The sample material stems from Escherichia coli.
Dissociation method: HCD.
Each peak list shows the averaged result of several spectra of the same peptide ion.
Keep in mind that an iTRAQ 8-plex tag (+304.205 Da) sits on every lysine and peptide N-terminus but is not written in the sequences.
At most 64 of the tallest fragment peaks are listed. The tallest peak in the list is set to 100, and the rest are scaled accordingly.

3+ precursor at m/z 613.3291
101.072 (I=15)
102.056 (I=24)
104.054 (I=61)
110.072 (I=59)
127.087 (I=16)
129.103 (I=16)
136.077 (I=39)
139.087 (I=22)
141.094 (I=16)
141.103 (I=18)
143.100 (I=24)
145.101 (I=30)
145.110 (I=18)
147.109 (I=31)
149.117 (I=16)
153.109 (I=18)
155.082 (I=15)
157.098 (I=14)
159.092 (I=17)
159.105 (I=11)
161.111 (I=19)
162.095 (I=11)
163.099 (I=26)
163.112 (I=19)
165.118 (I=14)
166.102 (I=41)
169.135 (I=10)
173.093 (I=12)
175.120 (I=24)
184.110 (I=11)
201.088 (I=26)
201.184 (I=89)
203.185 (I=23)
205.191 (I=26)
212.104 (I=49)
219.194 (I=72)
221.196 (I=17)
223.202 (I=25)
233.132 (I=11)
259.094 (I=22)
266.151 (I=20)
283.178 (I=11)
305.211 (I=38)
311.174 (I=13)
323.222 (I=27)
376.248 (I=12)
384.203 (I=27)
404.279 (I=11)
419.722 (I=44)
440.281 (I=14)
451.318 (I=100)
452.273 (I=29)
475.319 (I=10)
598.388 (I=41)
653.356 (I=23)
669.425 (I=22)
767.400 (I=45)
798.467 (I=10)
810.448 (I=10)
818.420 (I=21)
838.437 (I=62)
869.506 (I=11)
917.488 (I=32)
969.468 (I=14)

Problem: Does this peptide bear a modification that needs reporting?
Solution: No.

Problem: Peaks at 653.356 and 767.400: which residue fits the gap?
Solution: With a residue mass of 114.043, asparagine (N) matches the gap of 114.044.

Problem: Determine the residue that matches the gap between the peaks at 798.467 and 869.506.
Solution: Gap 71.039: alanine (A), residue mass 71.037.

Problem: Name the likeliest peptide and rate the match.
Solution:
1. FSNNAMAEAFK [almost certain]

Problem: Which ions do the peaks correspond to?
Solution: 451.318 = y1, 598.388 = y2, 669.425 = y3, 798.467 = y4, 869.506 = y5, 653.356 = b3, 767.400 = b4, 838.437 = b5, 810.448 = a5, 102.056 = Imm-E, 104.054 = Imm-M, 305.211 = cleaved tag

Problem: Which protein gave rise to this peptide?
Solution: Small ribosomal subunit protein bS1 (rpsA, P0AG67), residues 542 to 552.

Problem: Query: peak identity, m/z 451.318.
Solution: Assignment for m/z 451.318: y1, i.e. the last residue (K), charge 1+.

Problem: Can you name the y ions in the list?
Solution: y1, y2, y3, y4 and y5.

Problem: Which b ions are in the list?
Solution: b3, b4 and b5.